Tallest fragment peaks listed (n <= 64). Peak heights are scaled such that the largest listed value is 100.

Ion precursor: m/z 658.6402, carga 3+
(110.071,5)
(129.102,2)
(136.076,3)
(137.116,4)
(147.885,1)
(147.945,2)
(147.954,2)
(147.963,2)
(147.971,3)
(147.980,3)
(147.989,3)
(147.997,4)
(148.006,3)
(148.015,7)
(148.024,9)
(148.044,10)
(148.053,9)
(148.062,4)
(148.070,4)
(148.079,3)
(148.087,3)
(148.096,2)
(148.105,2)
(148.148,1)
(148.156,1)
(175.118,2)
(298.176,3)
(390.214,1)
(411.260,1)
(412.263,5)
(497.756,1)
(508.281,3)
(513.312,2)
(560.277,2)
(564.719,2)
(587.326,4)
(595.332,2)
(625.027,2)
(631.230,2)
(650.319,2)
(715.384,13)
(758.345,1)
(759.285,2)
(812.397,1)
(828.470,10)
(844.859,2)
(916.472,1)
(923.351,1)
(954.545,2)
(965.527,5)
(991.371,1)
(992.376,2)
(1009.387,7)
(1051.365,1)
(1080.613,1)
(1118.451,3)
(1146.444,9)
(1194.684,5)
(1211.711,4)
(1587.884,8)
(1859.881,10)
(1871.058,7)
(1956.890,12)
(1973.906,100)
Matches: {"DREDDQYSHLQGNQLR": 0.90}
Theoretical neutral mass: 1972.8987 Da | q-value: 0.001 | Protein: T-cell surface glycoprotein CD3 gamma chain (CD3G, P09693) | Organism: Homo sapiens | Measured neutral mass: 1972.899 Da
Peaks accounted for: 110.071 imm(H) | 136.076 imm(Y) | 175.118 y1+ | 564.719 b9-H2O++ | 587.326 y5+ | 631.230 b5+ | 715.384 y6+ | 759.285 b6+ | 828.470 y7+ | 965.527 y8+ | 991.371 b8-H2O+ | 1009.387 b8+ | 1118.451 a9+ | 1146.444 b9+ | 1973.906 parent+

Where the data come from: The sample originates from Homo sapiens. Experimental condition: strain: Jurkat T cells with heavy-labelled Raji B cells; material: PD-1-OST affinity-purified complexes from cell lysate; extract: Strep-Tactin affinity purification. Enzymatic digestion was performed using trypsin. The peptides were measured on Orbitrap Fusion Lumos. Fragments with a clear isotope pattern were recalculated as singly charged ions.